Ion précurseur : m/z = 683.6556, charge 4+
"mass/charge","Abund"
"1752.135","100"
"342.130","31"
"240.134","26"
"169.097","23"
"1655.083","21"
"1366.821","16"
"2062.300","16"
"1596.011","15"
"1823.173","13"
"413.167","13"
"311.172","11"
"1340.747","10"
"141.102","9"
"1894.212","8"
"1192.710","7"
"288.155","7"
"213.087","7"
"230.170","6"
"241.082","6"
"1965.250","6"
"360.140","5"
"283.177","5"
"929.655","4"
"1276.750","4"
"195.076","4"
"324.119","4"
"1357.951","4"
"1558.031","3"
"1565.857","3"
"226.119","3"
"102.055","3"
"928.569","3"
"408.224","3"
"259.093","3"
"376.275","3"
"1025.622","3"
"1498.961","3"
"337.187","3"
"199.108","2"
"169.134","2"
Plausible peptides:
- [Acetyl]-SETAPAAPAAAPPAEK[TMT6plex]APVK[TMT6plex]K[TMT6plex]	almost certain
Elemental formula: C115[13C]12H210N27[15N]3O35 | Monoisotopic mass: 2730.5889 Da | Error: +1.6 ppm | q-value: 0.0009 | Protein match: Histone H1.2 (H1-2, P16403) | Neutral mass: 2730.593 Da | Order taken from the database: S1-E2, A4-A7, A14-E15, K16-A17, P18-K20
Interpreted peaks:
- y1, 376.28
- y4, 929.66
- y6, 1357.95
- y8, 1558.03
- y9, 1655.08
- y10, 1752.14
- y11, 1823.17
- y12, 1894.21
- y13, 1965.25
- y14, 2062.30
- b2, 259.09
- b3, 360.14
- b2-H2O, 241.08
- b3-H2O, 342.13
- b4-H2O, 413.17
- a1, 102.06
- internal AP-CO, 141.10
- internal AP, 169.10
- internal APA, 240.13
- internal APAA, 311.17
- internal PAAP, 337.19
- internal PAAPA, 408.22
- intact tag, 230.17

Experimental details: The material is from Homo sapiens. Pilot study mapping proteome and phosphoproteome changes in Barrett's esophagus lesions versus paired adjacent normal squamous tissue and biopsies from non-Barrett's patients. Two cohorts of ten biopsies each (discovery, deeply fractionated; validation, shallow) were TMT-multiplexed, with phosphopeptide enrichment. Proteins were proteolysed with trypsin. The mass spectrometer used for acquisition was Q Exactive HF-X. Where isotope peaks gave a fragment's charge, it was converted to its singly charged m/z.